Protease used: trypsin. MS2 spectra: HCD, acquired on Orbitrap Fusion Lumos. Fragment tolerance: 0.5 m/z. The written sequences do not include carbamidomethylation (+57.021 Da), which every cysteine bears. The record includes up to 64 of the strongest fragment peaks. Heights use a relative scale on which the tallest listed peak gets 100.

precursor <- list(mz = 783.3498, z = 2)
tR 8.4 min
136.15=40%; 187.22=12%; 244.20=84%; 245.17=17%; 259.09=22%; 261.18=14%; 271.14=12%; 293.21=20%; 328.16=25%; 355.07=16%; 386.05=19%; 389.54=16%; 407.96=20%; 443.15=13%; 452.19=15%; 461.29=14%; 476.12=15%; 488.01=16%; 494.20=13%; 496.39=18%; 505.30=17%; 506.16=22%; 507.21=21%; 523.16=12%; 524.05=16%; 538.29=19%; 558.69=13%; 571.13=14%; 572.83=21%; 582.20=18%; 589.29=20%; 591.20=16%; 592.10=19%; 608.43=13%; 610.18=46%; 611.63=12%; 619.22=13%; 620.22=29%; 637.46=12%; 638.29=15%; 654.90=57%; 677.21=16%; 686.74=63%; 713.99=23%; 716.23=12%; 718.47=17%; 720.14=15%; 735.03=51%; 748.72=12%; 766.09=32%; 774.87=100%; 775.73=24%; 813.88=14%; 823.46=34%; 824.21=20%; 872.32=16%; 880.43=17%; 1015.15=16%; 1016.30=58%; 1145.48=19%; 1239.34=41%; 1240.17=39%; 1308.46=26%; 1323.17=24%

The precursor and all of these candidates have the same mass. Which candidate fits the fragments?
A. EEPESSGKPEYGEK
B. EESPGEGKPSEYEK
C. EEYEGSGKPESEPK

C - EEYEGSGKPESEPK. Matched b and y ion counts: 4 for A, 8 for B and 10 for C.

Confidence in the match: confident, 98%
Fragment matches: 244.20 [y2], 589.29 [y5], 407.96 [y7++], 572.83 [y11++], 259.09 [b2], 608.43 [b5], 880.43 [b8], 443.15 [y4-NH3], 677.21 [b6-H2O], 523.16 [a4], 136.15 [immonium Y]